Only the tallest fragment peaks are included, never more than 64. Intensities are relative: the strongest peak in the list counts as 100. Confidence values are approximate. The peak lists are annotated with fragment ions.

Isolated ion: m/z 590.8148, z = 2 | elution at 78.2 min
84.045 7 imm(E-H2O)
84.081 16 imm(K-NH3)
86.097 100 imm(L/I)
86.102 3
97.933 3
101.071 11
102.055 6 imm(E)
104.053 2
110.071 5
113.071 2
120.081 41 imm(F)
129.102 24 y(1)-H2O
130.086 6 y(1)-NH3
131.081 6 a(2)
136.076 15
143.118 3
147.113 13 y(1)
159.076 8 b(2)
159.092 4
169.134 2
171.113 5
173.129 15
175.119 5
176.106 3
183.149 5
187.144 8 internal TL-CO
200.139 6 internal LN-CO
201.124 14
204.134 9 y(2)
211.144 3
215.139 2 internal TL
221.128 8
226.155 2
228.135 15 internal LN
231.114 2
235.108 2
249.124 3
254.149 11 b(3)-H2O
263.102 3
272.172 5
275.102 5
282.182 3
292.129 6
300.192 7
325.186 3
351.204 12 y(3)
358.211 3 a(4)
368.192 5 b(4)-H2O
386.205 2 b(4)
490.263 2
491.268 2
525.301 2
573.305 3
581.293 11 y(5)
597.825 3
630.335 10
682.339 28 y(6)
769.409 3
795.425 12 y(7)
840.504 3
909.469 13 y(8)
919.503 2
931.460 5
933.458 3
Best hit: GTLNITTEFGK - 99%
Molecular formula: C52H85N13O18
Monoisotopic mass: 1179.6136 Da
Matched intensity: 66%
Backbone bonds with an ion: 8 of 10
Stretches of unproven order: G1-T2, T7-E8

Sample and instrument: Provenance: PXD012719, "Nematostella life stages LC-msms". The analysed material came from Nematostella vectensis. The sample was digested using trypsin. Note that the data were acquired on Q Exactive with HCD fragmentation.